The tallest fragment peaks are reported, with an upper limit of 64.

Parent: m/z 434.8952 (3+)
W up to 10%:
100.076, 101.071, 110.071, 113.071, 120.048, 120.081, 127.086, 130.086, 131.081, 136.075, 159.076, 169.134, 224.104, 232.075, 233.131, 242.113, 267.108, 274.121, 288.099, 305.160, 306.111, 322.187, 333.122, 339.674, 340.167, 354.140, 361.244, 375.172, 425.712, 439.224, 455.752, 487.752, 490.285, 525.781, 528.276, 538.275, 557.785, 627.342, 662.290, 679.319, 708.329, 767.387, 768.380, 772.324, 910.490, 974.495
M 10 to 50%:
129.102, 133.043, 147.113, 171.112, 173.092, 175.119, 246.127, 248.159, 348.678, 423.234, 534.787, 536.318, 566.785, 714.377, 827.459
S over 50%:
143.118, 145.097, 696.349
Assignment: AVGTM[Oxidation]LSHELTK, 0.99
PTMs: oxidation on M5; Theoretical neutral mass: 1301.6649 Da; Precursor mass error: -0.9 ppm; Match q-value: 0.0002
Peak assignments:
mz,ion
110.071,immonium H
129.102,y1-H2O
130.086,y1-NH3
143.118,a2
147.113,y1
171.112,b2
248.159,y2
288.099,internal GTM[Oxidation]-H2O
306.111,internal GTM[Oxidation]
354.140,internal SHE
361.244,y3
455.752,y8-CH4SO^2+
487.752,y8^2+
490.285,y4
534.787,y10-CH4SO^2+
538.275,y9^2+
557.785,y10-H2O^2+
566.785,y10^2+
627.342,y5
714.377,y6
827.459,y7
910.490,y8-CH4SO
974.495,y8
Probable co-eluting peptide: TAC[Carbamidomethyl]ITFR [z=2] - b2 173.092, y1 175.119, y2 322.187, b3 333.122, y3 423.234, y4 536.318, y5 696.349, y6 767.387

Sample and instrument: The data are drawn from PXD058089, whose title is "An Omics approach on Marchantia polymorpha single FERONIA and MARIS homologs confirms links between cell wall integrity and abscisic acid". Sampled organism(s): Marchantia polymorpha. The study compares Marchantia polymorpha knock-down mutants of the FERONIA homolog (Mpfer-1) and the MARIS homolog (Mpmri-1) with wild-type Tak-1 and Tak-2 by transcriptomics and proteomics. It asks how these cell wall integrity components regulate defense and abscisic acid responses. Recorded for this sample: run type: fraction series; material: thallus with rhizoids; pooled conditions: Tak-1, Tak-2, Mpfer-1, Mpmri-1; extract: strong cation exchange fractionation; fraction: SCX fraction 8. The enzyme used for digestion was trypsin. Setup: Q Exactive Plus, HCD.